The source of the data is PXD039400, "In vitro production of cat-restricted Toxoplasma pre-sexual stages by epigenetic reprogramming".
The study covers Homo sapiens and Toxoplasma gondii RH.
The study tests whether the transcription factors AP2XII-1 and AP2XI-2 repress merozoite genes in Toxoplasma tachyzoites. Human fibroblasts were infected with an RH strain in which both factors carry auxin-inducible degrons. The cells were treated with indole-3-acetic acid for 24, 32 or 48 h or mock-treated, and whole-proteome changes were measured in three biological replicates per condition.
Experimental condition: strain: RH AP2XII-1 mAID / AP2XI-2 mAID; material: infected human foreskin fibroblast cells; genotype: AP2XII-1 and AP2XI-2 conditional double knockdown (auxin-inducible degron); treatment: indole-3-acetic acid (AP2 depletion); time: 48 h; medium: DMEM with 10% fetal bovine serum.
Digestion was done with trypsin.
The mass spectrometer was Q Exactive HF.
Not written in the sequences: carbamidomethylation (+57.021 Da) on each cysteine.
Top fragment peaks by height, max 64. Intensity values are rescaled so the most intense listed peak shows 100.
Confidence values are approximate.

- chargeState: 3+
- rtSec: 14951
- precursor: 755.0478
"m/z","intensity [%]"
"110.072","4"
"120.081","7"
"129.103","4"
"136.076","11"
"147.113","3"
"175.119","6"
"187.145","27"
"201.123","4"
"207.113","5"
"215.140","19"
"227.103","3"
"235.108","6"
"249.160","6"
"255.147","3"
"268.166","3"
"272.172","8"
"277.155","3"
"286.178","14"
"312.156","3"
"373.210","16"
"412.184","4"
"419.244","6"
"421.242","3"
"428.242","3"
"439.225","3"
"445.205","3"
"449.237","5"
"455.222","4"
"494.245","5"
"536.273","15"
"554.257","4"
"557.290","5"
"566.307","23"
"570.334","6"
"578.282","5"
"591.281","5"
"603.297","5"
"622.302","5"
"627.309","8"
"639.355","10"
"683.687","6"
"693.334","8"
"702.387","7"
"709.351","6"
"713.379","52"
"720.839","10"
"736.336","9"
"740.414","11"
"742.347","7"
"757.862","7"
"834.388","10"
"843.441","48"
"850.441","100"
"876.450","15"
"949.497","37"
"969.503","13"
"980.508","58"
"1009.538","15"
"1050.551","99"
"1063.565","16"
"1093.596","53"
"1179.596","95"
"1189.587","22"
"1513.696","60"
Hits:
1. TLAYLSTGNYETVHFFFPR, 0.99
Formula: C108H151N25O29 | Calculated monoisotopic mass: 2262.1110 Da | Precursor error: +4.7 ppm | Matched intensity: 58% | Cleavages seen: 13 of 18 | Organism: Toxoplasma gondii | Measured neutral mass: 2262.122 Da
Annotated peaks:
850.441	y(6)+
1050.551	y(8)+
1179.596	y(9)+
1513.696	y(12)+
713.379	y(5)+
949.497	y(7)+
187.145	a(2)+
566.307	y(4)+
215.140	b(2)+
286.178	b(3)+
136.076	Y immonium
272.172	y(2)+
120.081	F immonium
235.108	AY internal
175.119	y(1)+
419.244	y(3)+
249.160	YL-CO internal
449.237	b(4)+
207.113	AY-CO internal
201.123	LS internal
110.072	H immonium
277.155	YL internal
268.166	b(3)-H2O+
421.242	a(4)+
255.147	y(2)-NH3+